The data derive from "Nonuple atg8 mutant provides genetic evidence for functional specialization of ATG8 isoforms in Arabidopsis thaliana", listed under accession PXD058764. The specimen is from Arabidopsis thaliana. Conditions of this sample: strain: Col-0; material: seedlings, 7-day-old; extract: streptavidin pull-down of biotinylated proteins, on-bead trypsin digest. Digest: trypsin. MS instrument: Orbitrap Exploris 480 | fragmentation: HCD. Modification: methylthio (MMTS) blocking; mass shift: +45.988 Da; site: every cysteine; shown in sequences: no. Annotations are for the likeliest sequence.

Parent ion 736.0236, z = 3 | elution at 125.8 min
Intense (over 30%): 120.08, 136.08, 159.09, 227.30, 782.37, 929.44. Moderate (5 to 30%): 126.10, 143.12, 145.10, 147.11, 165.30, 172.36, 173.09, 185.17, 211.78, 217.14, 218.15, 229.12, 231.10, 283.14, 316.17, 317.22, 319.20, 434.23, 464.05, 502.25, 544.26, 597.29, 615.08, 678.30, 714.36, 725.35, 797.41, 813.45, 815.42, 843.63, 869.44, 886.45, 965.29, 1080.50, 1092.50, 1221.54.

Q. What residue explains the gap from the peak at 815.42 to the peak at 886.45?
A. The gap amounts to 71.03; the matching residue is alanine (A) at residue mass 71.04.

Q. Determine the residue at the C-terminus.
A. Lysine [K].

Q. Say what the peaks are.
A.
ion	m/z
Imm-F	120.08
Imm-Y	136.08
a(2)	145.10
y(1)	147.11
b(2)	173.09
y(2)	218.15
internal-VE	229.12
internal-TE	231.10
y(3)	319.20
y(4)	434.23
b(5)	502.25
y(5)	597.29
y(6)	725.35
y(7)	782.37
b(8)-H2O	797.41
b(8)	815.42
b(9)	886.45
y(8)	929.44
y(9)	1092.50
y(10)	1221.54

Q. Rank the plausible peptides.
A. TAVTELAEAVEYFGQYDTAK - 99%

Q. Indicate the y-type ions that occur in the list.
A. y1, y2, y3, y4, y5, y6, y7, y8, y9 and y10.

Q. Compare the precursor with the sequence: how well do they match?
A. Error +0.6 ppm vs. calculated m/z 736.0232.